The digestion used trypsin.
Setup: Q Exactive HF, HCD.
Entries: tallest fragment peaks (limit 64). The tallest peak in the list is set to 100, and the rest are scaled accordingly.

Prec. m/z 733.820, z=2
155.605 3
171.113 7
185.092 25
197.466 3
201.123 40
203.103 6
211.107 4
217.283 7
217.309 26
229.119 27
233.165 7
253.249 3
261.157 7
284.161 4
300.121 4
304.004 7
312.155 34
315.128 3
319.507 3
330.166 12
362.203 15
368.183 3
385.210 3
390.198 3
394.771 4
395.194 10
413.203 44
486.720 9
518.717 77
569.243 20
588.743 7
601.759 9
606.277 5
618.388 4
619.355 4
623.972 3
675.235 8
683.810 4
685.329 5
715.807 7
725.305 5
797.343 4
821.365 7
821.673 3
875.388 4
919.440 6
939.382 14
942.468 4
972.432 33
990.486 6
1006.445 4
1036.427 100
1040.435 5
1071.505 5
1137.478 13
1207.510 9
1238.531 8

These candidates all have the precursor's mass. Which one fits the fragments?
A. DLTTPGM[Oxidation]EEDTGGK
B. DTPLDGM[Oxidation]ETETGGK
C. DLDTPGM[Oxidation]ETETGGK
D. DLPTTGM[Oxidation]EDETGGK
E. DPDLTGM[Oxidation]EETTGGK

Result: A, DLTTPGM[Oxidation]EEDTGGK. Tally of matched b and y ions: 11 for A, 3 for B, 4 for C, 7 for D and 2 for E.

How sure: very strong
Explained peaks: 261.157 is y3; 362.203 is y4; 606.277 is y6; 939.382 is y9; 1036.427 is y10; 518.717 is y10++; 1137.478 is y11; 569.243 is y11++; 1238.531 is y12; 229.119 is b2; 330.166 is b3; 972.432 is y10-CH4SO; 486.720 is y10-CH4SO++; 211.107 is b2-H2O; 312.155 is b3-H2O; 413.203 is b4-H2O; 201.123 is a2; 725.305 is p-NH3++; 185.092 is int. TT-H2O; 203.103 is int. TT; 675.235 is int. PGM[Oxidation]EED